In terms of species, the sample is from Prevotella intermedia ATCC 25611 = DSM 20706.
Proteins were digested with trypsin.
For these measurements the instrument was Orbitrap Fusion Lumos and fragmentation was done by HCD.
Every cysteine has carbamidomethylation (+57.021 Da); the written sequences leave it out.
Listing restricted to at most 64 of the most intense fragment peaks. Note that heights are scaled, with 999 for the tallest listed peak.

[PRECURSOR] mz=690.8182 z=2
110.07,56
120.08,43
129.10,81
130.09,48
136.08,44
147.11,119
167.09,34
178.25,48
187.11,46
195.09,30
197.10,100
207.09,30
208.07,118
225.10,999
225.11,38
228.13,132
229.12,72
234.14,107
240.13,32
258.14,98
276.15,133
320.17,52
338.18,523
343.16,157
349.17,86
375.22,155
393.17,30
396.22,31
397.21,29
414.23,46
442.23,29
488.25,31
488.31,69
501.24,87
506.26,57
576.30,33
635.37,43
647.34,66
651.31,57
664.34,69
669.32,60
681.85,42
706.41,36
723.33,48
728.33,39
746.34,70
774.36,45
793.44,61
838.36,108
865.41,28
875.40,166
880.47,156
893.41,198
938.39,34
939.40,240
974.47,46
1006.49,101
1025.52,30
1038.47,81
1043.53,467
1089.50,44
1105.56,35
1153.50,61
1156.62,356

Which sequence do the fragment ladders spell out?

For precursor m/z 690.8182 and charge 2+: neutral mass 1379.622 Da.

y ions, from the C-terminus, starting at water plus a proton (19.018):
y1 147.11: +128.09 = K
y2 234.14: +87.03 = S
y3 349.17: +115.03 = D
y5 576.30: +227.13 = a gap that may be A + R, or L/I + N, or Q + V (this step gives no order)
y6 723.33: +147.03 = M(+15.99)
y7 838.36: +115.03 = D
y8 939.40: +101.04 = T
y9 1038.47: +99.07 = V
y10 1153.50: +115.03 = a gap consistent with D
From the last y ion to the whole peptide (MH+): 227.13 = a gap that may be A + R, or L/I + N, or Q + V (this step gives no order)

In the b series, reading runs from the N-terminus and begins at a proton (1.007):
b(n) 228.13: +227.12 = a gap that may be A + R, or L/I + N, or Q + V (this step gives no order)
b(n) 343.16: +115.03 = a gap consistent with D
b(n) 442.23: +99.07 = V

What the steps support is {227.12}{115.03}VTDM[+15.9949]{227.13}DSK; they leave the rest open.

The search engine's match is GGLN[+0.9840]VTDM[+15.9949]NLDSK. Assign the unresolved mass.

227.12 = GGL (calculated 227.127)
115.03 = N[+0.9840] (calculated 115.027)
227.13 = NL (calculated 227.127)
Whole peptide: calculated 1379.624 Da, measured 1379.622.

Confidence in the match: secure, 99%
Explained peaks:
ion	m/z
y1	147.11
y2	234.14
y3	349.17
y5	576.30
y6	723.33
y7	838.36
y8	939.40
y9	1038.47
y10	1153.50
b3	228.13
b4	343.16
b5	442.23
y1-H2O	129.10
y1-NH3	130.09
y7-CH4SO	774.36
y8-CH4SO	875.40
y10-CH4SO	1089.50
a5	414.23